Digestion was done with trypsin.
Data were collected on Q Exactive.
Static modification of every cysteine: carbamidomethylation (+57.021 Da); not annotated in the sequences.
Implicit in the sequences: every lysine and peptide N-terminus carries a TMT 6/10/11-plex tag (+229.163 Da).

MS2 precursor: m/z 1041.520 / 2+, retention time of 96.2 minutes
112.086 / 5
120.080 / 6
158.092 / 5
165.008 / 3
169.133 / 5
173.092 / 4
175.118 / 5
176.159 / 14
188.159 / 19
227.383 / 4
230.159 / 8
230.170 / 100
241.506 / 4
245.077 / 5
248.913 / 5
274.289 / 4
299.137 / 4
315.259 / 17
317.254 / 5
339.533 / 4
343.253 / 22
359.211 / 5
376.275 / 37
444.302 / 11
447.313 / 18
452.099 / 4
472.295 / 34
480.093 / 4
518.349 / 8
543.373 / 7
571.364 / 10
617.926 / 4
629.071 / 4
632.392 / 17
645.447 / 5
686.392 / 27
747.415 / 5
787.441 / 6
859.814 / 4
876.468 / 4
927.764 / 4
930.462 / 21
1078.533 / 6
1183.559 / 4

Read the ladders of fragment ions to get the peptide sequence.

Precursor m/z = 1041.520, charge = 2+, neutral mass = 2081.025 Da.

y ions, from the C-terminus, starting at water plus a proton (19.018):
y1 376.275: +357.257 = K(+229.16)
y2 447.313: +71.038 = A
y3 518.349: +71.036 = A
y4 632.392: +114.043 = N
y5 747.415: +115.023 = D
y6 876.468: +129.053 = E
Mass difference, last y ion to MH+: 1205.56 = an unread stretch

b ions, from the N-terminus, starting at a proton (1.007):
b1 343.253: +342.246 = L/I with the terminal +229.16
b2 472.295: +129.042 = E
b3 571.364: +99.069 = V
b4 686.392: +115.028 = D
b6 930.462: +244.070 = a gap that could be D + E, or M(+15.99) + P

Between the cleavages of b 930.462 and y 876.468, by the precursor mass: 276.11 = a gap that could be E + F

From these steps alone: LEVD<gap 244.070><gap 276.11>EDNAAK. Mass does not tell L from I, so L stands for either.

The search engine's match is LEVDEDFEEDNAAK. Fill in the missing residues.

Gap 244.070 -> ED (244.070)
Gap 276.11 -> FE (276.111)
Total: 2081.021 Da calculated, 2081.025 Da from the precursor.

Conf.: 99%
Labelled peaks:
* 230.17 = cleaved tag
* 376.28 = y1
* 472.30 = b2
* 686.39 = b4
* 343.25 = b1
* 930.46 = b6
* 447.31 = y2
* 632.39 = y4
* 315.26 = a1
* 444.30 = a2
* 571.36 = b3
* 518.35 = y3
* 543.37 = a3
* 120.08 = F immonium
* 245.08 = int DE
* 747.42 = y5
* 876.47 = y6